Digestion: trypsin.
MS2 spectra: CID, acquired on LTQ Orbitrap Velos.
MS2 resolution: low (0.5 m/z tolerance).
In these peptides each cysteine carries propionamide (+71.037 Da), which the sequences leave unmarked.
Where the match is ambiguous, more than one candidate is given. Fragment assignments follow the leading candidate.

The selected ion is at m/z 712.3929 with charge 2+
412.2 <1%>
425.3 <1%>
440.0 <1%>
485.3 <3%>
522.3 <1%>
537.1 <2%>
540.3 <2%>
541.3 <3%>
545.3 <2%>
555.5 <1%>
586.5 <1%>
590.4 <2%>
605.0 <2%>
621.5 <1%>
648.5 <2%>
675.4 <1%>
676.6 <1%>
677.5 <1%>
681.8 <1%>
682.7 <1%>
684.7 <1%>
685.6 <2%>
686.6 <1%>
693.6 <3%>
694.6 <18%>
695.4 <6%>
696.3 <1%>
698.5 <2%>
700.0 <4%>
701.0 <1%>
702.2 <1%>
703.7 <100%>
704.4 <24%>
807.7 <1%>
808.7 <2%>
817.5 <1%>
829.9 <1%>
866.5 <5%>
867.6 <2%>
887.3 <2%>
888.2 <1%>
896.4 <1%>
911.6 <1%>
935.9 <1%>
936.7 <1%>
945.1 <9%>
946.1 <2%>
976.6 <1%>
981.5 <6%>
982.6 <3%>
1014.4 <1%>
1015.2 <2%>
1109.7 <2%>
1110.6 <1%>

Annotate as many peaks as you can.
y8: 866.5
y9: 981.5
y10: 1109.7
y11^2: 605.0
b5-NH3: 541.3
b6-NH3: 704.4
p-H2O^2: 703.7
y8 isotope: 867.6
y9 isotope: 982.6
y10 isotope: 1110.6

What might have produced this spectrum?
QSVKDYLTATVAK
Match probability: 0.99

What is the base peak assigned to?
At m/z 703.7: p-H2O^2, corresponding to the whole peptide after loss of water.

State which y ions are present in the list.
y8, y9, y10 and y11.

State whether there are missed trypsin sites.
After K4; 1 in total.